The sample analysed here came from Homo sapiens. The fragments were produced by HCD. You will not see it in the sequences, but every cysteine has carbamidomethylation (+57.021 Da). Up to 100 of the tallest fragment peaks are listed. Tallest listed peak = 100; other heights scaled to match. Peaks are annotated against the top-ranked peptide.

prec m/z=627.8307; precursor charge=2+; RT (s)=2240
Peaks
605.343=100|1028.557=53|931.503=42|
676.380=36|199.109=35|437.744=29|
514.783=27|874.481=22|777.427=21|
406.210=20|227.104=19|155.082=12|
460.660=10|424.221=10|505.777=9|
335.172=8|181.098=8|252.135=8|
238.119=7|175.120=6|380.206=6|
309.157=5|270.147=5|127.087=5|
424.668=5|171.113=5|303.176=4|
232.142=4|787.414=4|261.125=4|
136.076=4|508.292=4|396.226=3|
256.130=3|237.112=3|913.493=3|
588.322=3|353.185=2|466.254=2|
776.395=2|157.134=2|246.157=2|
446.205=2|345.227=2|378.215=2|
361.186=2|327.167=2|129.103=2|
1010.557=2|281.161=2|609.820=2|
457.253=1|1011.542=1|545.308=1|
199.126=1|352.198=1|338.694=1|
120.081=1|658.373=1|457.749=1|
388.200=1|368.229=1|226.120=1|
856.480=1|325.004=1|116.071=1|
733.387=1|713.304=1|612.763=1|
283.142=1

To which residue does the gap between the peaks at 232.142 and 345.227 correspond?
The two peaks differ by 113.085; this matches leucine or isoleucine (L/I), residue mass 113.084.

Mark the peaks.
m/z 605.343: y(5)
m/z 1028.557: y(10)
m/z 931.503: y(9)
m/z 676.380: y(6)
m/z 199.109: a(2)
m/z 437.744: y(8)^2
m/z 514.783: y(10)^2
m/z 874.481: y(8)
m/z 777.427: y(7)
m/z 227.104: b(2)
m/z 155.082: internal PG
m/z 424.221: internal PGPTA
m/z 505.777: y(10)-H2O^2
m/z 252.135: internal PGP
m/z 238.119: internal GPT-H2O
m/z 175.120: y(1)
m/z 270.147: internal PTA
m/z 127.087: internal PG-CO
m/z 171.113: internal LG
m/z 232.142: y(2)
m/z 261.125: internal PY
m/z 136.076: Imm-Y
m/z 508.292: y(4)
m/z 256.130: internal GPT
m/z 913.493: y(9)-H2O
m/z 588.322: y(5)-NH3
m/z 353.185: internal PGPT
m/z 466.254: y(9)^2
m/z 345.227: y(3)
m/z 327.167: internal GPTA
m/z 457.253: y(9)-H2O^2
m/z 338.694: y(6)^2
m/z 856.480: y(8)-H2O

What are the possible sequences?
PEPGPTAPYLGR
ID confidence: 0.99

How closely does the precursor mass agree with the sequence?
With a calculated m/z of 627.8275, the error comes to +5.1 ppm.

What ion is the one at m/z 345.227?
Assignment for m/z 345.227: y(3), i.e. the last 3 residues (LGR), charge 1+.

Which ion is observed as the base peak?
m/z 605.343 is labelled y(5), which refers to the last 5 residues (PYLGR), charge 1+.